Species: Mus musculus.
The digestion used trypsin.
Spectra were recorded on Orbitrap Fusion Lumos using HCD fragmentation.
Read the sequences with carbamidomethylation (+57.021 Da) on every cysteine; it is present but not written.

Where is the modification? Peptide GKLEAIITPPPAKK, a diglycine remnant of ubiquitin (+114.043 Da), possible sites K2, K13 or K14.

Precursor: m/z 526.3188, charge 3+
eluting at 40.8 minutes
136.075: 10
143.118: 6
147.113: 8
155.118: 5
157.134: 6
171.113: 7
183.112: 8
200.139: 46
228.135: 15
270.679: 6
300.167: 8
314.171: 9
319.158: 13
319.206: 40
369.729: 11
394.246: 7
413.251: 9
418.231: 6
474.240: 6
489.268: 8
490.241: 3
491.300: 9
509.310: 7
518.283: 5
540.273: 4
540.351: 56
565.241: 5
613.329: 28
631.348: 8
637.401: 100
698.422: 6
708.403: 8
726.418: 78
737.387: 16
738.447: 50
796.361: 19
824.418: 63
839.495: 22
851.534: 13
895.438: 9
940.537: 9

K2 carries the modification: GK(gg)LEAIITPPPAKK. Placement on K2 fits y5 at 540.351, y6 at 637.401 and b6 at 726.418; placement on K13 does not. What is seen for y5 at 540.351, y6 at 637.401 and b6 at 726.418 fits K2 and does not fit K14.

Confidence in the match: very high, 99%
Assigned peaks: 147.113 is y1; 540.351 is y5; 270.679 is y5(2+); 637.401 is y6; 319.206 is y6(2+); 738.447 is y7; 369.729 is y7(2+); 851.534 is y8; 300.167 is b2; 413.251 is b3; 613.329 is b5; 726.418 is b6; 839.495 is b7; 940.537 is b8; 708.403 is b6-H2O; 698.422 is a6; 200.139 is AK internal; 314.171 is LEA internal; 394.246 is PPAK internal; 491.300 is PPPAK internal